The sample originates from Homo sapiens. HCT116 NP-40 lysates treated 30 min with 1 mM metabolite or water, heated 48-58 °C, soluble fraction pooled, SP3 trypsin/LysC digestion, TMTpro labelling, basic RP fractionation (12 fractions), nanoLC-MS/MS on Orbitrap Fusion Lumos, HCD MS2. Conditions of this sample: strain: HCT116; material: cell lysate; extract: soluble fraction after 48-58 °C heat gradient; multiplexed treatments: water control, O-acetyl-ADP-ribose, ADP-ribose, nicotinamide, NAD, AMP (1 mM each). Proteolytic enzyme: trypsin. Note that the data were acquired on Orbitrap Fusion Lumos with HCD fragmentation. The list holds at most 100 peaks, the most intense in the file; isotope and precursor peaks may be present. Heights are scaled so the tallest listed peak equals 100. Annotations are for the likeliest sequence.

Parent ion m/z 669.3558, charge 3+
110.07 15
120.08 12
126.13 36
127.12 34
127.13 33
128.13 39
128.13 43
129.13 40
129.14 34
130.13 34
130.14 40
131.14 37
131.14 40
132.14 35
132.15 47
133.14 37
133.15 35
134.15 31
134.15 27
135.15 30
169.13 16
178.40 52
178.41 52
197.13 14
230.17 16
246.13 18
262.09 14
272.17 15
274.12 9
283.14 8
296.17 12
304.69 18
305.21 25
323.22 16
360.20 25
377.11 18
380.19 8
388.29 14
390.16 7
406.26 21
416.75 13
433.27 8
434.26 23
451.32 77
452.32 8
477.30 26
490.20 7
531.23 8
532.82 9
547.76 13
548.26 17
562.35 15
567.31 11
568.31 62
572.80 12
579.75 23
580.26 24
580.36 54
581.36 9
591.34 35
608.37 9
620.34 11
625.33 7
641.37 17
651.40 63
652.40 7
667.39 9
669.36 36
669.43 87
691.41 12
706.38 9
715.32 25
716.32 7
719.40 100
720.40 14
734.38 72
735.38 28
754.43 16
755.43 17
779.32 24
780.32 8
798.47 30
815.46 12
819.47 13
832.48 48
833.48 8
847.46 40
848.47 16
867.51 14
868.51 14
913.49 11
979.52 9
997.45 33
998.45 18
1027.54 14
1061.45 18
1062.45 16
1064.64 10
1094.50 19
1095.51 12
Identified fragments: y1 = 451.32, y2 = 580.36, y3 = 651.40, y4 = 798.47, y5 = 913.49, y6 = 1027.54, b1 = 406.26, b2 = 477.30, b3 = 591.34, b4 = 719.40, b5 = 832.48, b6 = 979.52, y2-18 = 562.35, b5-17 = 815.46, a4 = 691.41, precursor^3+ = 669.36, int(M(ox)ND) = 377.11, int(LM(ox)ND) = 490.20, imm. F = 120.08, whole tag = 305.21, reporter = 126.13, reporter = 127.12, reporter = 127.13, reporter = 128.13, reporter = 128.13, reporter = 129.13, reporter = 129.14, reporter = 130.13, reporter = 130.14, reporter = 131.14, reporter = 131.14, reporter = 132.14, reporter = 132.15, reporter = 133.14, reporter = 133.15, reporter = 134.15, reporter = 134.15, reporter = 135.15, y1 isotope = 452.32, y2 isotope = 581.36, y3 isotope = 652.40, b4 isotope = 720.40, b5 isotope = 833.48
Possible peptides:
* (tmtpro)-TANQLM(ox)NDFAEK(tmtpro) (confidence 0.99)
PTMs: a TMTpro tag on the N-terminus, oxidation on M6 and a TMTpro tag on K12
Theoretical neutral mass: 2005.0436 Da
Error: +1.0 ppm
Bonds covered: 11 of 11
Species: Homo sapiens
Observed mass: 2005.046 Da
Residues the ladder does not order: none